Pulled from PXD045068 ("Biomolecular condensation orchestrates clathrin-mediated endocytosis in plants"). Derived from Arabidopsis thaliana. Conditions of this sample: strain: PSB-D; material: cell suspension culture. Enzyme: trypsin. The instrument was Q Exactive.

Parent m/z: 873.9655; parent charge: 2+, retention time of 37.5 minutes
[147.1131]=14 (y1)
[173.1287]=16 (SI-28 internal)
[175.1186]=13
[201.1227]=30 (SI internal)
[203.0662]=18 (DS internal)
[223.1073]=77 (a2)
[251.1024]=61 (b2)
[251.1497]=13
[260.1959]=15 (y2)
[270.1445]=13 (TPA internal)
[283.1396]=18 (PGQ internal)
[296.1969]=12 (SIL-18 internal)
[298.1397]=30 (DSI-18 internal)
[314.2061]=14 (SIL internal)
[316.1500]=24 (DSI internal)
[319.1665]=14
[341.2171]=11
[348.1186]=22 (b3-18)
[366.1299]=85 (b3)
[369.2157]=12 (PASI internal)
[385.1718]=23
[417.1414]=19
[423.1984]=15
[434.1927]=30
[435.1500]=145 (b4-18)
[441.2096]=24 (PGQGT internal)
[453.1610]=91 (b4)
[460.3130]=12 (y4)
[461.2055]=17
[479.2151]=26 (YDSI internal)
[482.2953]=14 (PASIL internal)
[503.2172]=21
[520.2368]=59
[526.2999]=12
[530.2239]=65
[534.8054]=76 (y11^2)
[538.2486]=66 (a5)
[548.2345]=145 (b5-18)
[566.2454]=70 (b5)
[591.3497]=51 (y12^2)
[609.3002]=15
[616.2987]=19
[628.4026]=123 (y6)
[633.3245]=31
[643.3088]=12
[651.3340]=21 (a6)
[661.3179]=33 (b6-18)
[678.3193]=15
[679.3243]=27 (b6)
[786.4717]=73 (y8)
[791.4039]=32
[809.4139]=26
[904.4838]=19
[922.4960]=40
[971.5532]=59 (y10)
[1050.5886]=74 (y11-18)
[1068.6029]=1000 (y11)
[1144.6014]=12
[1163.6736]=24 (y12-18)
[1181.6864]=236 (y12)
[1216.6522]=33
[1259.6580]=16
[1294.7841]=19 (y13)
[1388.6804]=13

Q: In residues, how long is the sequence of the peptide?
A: 17 residues.

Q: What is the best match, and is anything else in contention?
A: SYDSILPGQGTPASILK (confident, 99%)